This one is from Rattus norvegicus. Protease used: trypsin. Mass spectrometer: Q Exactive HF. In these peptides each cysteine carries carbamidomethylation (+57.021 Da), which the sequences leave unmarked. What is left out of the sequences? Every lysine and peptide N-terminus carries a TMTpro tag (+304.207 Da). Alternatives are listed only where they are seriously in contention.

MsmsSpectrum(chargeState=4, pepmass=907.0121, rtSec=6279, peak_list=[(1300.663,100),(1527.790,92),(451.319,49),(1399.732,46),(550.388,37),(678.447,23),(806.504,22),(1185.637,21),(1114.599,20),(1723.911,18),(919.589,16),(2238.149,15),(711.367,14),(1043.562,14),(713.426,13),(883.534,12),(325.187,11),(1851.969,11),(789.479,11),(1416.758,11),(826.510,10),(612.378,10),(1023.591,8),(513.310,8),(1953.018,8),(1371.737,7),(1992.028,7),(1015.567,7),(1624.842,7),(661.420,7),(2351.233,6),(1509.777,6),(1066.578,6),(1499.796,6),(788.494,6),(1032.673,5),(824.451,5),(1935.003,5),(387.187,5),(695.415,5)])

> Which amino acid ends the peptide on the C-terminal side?
Lysine (K)

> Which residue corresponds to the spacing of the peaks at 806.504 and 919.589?
The two peaks differ by 113.085; this matches leucine or isoleucine (L/I), residue mass 113.084.

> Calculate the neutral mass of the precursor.
The value is 3624.019 Da, the product of (m/z − 1.00728) and 4.

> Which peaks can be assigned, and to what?
325.19 -> int(VQP); 387.19 -> int(TGLD); 451.32 -> y1; 513.31 -> b2; 550.39 -> y2; 612.38 -> b3; 661.42 -> y3-NH3; 678.45 -> y3; 695.42 -> b4-H2O; 713.43 -> b4; 788.49 -> y4-H2O; 789.48 -> y4-NH3; 806.50 -> y4; 826.51 -> b5; 883.53 -> b6; 919.59 -> y5; 1015.57 -> a7; 1032.67 -> y6; 1043.56 -> b7; 1114.60 -> b8; 1185.64 -> b9; 1300.66 -> b10; 1371.74 -> a11; 1399.73 -> b11; 1499.80 -> a12; 1509.78 -> b12-H2O; 1527.79 -> b12; 1624.84 -> b13; 1723.91 -> b14; 1851.97 -> b15; 1935.00 -> b16-H2O; 1953.02 -> b16; 1992.03 -> b17-H2O; 2238.15 -> b19; 2351.23 -> b20

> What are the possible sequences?
AHVTLGCAADVQPVQTGLDLLEILQQVK
Assignment confidence: 99%

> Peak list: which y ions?
y1, y2, y3, y4, y5 and y6.

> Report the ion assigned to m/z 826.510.
m/z 826.510, ion b5, the first 5 residues (AHVTL), charge 1+.

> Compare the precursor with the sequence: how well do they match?
Computed m/z 907.0124, giving -0.4 ppm error.